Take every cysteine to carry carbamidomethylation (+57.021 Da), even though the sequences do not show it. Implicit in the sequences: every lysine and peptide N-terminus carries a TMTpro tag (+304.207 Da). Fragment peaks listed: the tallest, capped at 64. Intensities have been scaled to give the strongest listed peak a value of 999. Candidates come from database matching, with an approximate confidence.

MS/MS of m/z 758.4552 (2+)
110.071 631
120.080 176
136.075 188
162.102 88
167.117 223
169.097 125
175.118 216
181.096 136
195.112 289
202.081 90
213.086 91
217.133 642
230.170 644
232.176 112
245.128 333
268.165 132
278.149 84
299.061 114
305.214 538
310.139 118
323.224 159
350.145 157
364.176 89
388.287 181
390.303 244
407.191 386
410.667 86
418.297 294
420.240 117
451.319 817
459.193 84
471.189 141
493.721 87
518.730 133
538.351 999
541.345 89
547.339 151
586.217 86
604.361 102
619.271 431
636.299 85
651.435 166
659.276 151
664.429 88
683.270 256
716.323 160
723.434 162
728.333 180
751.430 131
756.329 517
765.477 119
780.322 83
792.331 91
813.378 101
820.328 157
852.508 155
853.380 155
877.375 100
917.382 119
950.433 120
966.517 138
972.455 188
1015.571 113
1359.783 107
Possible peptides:
1) IEGFTNVK, 0.99
Mods: only the fixed ones
Molecular formula: C57[13C]14H116N12[15N]4O19
Calculated monoisotopic mass: 1514.8954 Da
Precursor mass error: +0.3 ppm
Matched intensity: 22%
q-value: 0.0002
Species: Mus musculus
Residues the ladder does not order: none
Fragment matches:
y1 451.319
y3 664.429
y4 765.477
b1 418.297
b2 547.339
b3 604.361
b4 751.430
b6 966.517
a1 390.303
a4 723.434
imm F 120.080
whole tag 305.214

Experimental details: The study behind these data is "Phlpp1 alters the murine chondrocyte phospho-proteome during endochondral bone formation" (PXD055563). Sample source (organism): Mus musculus. Recorded for this sample: material: chondrocytes; extract: total protein (unenriched); fraction: 12. Peptides were produced with trypsin as the protease. Acquisition was done on Orbitrap Fusion Lumos.